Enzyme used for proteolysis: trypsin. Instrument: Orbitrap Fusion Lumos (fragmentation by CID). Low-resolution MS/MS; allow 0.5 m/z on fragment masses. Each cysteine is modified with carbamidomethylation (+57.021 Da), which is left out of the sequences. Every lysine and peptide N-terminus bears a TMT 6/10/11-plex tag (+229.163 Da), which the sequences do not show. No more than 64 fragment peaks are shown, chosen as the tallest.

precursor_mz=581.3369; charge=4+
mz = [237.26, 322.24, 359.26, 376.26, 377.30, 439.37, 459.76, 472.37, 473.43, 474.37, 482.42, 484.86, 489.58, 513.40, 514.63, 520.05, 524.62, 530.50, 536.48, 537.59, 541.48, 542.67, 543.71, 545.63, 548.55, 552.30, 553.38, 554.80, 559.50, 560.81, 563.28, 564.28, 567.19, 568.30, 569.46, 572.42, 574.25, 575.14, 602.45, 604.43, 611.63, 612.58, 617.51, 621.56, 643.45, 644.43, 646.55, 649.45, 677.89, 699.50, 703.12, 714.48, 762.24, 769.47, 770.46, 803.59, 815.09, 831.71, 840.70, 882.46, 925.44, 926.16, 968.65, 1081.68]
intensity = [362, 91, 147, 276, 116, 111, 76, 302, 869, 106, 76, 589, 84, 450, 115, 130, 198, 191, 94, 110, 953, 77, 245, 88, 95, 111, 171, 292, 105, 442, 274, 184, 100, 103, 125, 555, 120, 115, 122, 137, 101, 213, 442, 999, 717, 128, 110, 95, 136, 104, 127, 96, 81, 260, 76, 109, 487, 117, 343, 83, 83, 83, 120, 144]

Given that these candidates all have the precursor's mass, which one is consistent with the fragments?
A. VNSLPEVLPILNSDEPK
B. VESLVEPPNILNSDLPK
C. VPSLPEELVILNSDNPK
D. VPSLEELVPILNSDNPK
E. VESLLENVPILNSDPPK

A, i.e. VNSLPEVLPILNSDEPK.

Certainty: confident
Fragment annotation: 237.26 y2++ | 359.26 y1-NH3 or y4++ | 376.26 y1 | 459.76 y6++ | 473.43 y2 | 474.37 y2 isotope | 513.40 b3-NH3 | 530.50 b3 | 541.48 b8++ | 602.45 y3 | 621.56 y9++ | 643.45 b4 | 644.43 b4 isotope | 646.55 b10++ | 677.89 y10++ | 699.50 y4-H2O | 703.12 b11++ | 803.59 b13++ | 840.70 y13++ | 968.65 b7 | 1081.68 b8